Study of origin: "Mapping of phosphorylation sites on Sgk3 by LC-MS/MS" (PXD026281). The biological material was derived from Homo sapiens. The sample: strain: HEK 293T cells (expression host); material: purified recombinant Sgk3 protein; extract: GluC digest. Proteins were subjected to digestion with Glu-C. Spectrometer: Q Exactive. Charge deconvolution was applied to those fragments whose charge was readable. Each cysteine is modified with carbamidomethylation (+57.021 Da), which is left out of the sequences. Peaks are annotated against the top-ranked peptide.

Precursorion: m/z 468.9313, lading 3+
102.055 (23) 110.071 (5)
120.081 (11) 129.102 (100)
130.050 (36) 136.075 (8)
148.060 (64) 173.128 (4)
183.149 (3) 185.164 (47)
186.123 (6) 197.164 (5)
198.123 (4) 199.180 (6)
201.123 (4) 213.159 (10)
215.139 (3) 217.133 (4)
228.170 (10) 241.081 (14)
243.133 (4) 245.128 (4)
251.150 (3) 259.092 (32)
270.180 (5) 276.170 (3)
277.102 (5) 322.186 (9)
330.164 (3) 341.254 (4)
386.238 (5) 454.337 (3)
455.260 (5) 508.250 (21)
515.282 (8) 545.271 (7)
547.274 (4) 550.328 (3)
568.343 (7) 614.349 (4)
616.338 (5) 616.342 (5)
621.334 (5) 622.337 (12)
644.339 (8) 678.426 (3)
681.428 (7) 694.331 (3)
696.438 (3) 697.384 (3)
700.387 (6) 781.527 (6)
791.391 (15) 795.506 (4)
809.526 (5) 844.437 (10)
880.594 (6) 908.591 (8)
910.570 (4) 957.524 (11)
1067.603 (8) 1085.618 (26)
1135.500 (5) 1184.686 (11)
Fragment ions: nothing assigned
Leading candidate: not identified
Observed mass: 1403.772 Da